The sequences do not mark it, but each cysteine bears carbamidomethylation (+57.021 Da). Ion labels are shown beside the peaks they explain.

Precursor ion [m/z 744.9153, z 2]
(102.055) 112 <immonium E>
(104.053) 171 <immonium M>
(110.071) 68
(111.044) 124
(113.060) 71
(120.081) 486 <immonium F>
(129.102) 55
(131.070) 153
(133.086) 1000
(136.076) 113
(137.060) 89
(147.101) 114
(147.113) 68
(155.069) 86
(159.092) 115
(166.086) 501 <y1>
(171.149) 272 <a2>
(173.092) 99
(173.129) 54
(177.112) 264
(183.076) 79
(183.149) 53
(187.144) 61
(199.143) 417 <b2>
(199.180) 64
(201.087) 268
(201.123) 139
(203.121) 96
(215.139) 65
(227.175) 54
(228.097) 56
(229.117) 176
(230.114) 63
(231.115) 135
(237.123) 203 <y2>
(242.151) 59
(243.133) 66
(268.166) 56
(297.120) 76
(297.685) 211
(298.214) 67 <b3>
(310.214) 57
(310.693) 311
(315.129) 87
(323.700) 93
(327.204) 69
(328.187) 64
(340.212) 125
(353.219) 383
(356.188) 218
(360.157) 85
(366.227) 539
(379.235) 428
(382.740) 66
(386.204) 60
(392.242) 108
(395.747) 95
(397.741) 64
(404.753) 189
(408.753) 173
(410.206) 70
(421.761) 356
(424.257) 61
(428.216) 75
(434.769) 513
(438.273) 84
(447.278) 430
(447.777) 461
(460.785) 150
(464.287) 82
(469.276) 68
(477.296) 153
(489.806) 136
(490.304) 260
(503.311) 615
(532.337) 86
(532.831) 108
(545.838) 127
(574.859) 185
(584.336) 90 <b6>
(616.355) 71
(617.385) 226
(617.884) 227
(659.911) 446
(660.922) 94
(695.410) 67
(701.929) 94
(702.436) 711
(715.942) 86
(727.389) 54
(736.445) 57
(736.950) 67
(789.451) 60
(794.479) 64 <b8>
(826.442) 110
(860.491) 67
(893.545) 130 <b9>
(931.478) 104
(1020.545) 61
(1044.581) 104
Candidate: VVVTANPIVMVEAF
Confidence in the match: favoured, 70%
Precursor neutral mass: 1487.816 Da

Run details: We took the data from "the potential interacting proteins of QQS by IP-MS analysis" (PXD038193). Sampled organism(s): Arabidopsis thaliana. The sample: material: anthers; time: flower stage 12-15; genotype: QQS overexpression (35S:QQS-Flag); extract: anti-FLAG immunoprecipitation. Proteins were subjected to digestion with trypsin. Measured on LTQ (HCD).